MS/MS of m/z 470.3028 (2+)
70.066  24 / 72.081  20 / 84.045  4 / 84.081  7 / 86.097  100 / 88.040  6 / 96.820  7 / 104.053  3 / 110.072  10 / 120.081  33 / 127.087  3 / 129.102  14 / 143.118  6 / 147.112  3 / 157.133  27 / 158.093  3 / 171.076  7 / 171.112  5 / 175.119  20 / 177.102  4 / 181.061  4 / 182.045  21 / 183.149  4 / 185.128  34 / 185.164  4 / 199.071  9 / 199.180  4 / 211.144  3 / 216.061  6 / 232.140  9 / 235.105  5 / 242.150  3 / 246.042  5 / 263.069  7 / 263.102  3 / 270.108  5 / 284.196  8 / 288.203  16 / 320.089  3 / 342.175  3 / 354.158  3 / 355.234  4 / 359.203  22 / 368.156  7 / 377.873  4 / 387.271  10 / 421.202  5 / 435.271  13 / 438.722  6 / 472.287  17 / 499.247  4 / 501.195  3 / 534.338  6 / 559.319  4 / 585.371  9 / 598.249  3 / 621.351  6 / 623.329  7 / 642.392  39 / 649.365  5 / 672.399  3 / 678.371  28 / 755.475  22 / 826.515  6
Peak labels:
* 175.119 = y1 +R
* 359.203 = y3 +PS
* 472.287 = y4 +L
* 585.371 = y5 +L
* 642.392 = y6 +G
* 755.475 = y7 +L
* 826.515 = y8 +A
* 185.128 = b2 +LA
* 355.234 = b4 +LG
* 158.093 = y1-NH3
* 342.175 = y3-NH3
* 157.133 = a2
* 143.118 = LG-CO internal
* 171.112 = LG internal
* 183.149 = LP-CO internal
* 211.144 = LP internal
* 242.150 = ALG internal
* 284.196 = LGL internal
* 70.066 = imm(P)
* 86.097 = imm(L/I)
Peptide: LALGLLPSR
Posterior probability: 0.99
Not ruled out: nothing close
Modified residues: none
Formula: C43H78N12O11
Monoisotopic mass: 938.5913 Da
Mass error: -0.3 ppm
Intensity explained: 52%
Cleavages seen: 7 of 8
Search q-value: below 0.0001
Precursor neutral mass: 938.591 Da
Order taken from the database: P7-S8
Likely interfering peptide: DM[Oxidation]GWFLR (2+, m/z 470.72): b2 263.069, y2 288.203, b3 320.089, y3 435.271, y4 621.351, y5 678.371

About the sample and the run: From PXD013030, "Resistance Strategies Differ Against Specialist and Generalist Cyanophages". Experimental condition: organism: Synechococcus; treatment: cyanophage infection. The sample was digested using trypsin. The mass spectrometer used was Q Exactive, with HCD as the fragmentation method.